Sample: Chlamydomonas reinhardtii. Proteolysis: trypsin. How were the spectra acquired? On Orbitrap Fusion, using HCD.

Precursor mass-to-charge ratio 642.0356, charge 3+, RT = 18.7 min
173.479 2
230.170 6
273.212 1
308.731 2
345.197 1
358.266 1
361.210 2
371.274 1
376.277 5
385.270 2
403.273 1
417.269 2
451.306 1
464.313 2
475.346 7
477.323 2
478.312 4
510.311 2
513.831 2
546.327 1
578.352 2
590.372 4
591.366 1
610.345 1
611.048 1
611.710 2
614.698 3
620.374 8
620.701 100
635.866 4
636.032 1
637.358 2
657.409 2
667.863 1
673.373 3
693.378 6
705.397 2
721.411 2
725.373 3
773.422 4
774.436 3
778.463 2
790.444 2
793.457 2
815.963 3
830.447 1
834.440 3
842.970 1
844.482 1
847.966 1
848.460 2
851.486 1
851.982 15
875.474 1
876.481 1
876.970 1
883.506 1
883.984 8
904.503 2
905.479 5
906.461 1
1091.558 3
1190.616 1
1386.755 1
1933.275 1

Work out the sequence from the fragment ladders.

The neutral mass of the precursor (m/z 642.0356, 3+) is 1923.085 Da.

We read the y series from the C-terminus, starting from water plus a proton (19.018):
y1 376.277: +357.259 = K(+229.16)
y2 475.346: +99.069 = V
y3 590.372: +115.026 = D
y4 705.397: +115.025 = D
y5 834.440: +129.043 = E
y6 905.479: +71.039 = A
y7 1091.558: +186.079 = W
y8 1190.616: +99.058 = V
Delta mass, final y ion to intact peptide (MH+): 733.48 = a gap that could be F + K(+229.16), after taking off the terminal +229.16

Sequence with mass gaps: (733.48 Da)VWAEDDVK(tmt).

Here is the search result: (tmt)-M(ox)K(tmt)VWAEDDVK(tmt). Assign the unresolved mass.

733.48: (tmt)-M(ox)K(tmt), 733.456 by calculation
The peptide's calculated mass is 1923.074 Da.

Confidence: almost certain
Peaks accounted for: cleaved tag (230.170); y1-H2O (358.266); y1 (376.277); b3++ (417.269); y2 (475.346); b4++ (510.311); y3 (590.372); b6++ (610.345); parent-CH4SO+++ (620.701); parent-H2O+++ (636.032); b7++ (667.863); y4 (705.397); b8++ (725.373); y9++ (774.436); y5 (834.440); y6 (905.479); y7 (1091.558); y8 (1190.616)